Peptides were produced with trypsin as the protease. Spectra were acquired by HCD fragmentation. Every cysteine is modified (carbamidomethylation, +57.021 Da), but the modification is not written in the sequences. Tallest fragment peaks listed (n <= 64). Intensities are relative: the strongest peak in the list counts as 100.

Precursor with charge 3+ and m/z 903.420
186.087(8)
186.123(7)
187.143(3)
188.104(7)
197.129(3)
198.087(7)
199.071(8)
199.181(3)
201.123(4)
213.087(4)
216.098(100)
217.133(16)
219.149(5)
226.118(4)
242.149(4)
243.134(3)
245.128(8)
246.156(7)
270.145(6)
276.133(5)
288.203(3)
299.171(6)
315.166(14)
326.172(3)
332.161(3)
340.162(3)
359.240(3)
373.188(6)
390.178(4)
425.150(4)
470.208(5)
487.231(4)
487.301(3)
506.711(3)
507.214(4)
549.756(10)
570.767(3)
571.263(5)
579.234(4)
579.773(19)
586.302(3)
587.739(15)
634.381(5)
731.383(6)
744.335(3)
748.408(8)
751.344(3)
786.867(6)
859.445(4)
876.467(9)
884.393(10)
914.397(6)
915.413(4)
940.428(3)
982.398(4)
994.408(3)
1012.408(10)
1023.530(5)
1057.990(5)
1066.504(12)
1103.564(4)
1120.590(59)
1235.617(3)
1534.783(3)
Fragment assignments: 246.156: y2 | 359.240: y3 | 487.301: y4 | 748.408: y6 | 876.467: y7 | 1023.530: y8 | 1120.590: y9 | 1235.617: y10 | 1534.783: y12 | 1066.504: y17++ | 216.098: b2 | 315.166: b3 | 731.383: y6-NH3 | 859.445: y7-NH3 | 1103.564: y9-NH3 | 1057.990: y17-NH3++ | 198.087: b2-H2O | 199.071: b2-NH3 | 188.104: a2 | 201.123: int(SL) | 213.087: int(DP) | 217.133: int(PF-CO) | 242.149: int(QL) | 245.128: int(PF) | 276.133: int(FQ) | 332.161: int(PFS) | 373.188: int(PFQ) | 390.178: int(FQN) | 487.231: int(PFQN)
Call: TNVFDPFSLDLWDPFQNFQLAR, carrying a calcium ion in place of two protons (+37.947 Da) at an undetermined site
ID confidence: 0.90